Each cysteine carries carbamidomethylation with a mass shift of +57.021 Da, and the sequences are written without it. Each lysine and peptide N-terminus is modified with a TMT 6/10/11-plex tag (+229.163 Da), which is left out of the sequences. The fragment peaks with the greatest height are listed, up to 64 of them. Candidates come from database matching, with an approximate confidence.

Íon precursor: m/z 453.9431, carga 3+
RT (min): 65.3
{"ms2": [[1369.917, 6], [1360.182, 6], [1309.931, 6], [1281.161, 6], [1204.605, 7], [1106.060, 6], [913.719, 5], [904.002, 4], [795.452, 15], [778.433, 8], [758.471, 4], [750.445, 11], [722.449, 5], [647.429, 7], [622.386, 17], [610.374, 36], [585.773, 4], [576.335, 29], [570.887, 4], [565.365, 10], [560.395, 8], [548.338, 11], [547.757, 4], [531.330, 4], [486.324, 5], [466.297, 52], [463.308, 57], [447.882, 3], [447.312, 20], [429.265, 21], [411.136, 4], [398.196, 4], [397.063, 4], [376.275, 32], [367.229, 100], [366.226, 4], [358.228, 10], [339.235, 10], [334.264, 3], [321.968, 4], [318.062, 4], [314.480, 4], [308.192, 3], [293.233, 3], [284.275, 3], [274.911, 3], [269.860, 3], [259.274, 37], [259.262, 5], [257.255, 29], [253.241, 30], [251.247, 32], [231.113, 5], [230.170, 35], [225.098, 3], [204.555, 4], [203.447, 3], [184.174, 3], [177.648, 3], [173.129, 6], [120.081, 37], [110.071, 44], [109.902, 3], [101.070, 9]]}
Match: HVVGQFSK - 0.99
Modifications: only the fixed ones | Elemental formula: C57[13C]8H104N14[15N]2O15 | Explained intensity: 55% | Taxon: Mytilus galloprovincialis | Order not shown by the fragments: none
Ions assigned: 101.070: immonium Q; 110.071: immonium H; 120.081: immonium F; 230.170: whole tag; 339.235: a1; 367.229: b1; 376.275: y1; 463.308: y2; 466.297: b2; 565.365: b3; 610.374: y3; 622.386: b4; 722.449: a5; 750.445: b5; 778.433: y5-NH3; 795.452: y5

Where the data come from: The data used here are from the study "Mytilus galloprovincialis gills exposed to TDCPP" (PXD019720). The sample analysed here came from Mytilus galloprovincialis. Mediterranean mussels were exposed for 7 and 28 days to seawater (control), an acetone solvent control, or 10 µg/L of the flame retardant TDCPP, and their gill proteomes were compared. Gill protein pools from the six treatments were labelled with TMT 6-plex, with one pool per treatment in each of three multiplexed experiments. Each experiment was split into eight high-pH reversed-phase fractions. Recorded for this sample: run type: fraction series; material: gills; mixed conditions: control, solvent control (acetone) and TDCPP 10 µg/L at 7 and 28 days; extract: high pH reversed-phase peptide fraction; fraction: fraction 7. enzyme=trypsin. Measurements were performed with LTQ Orbitrap Elite as the instrument.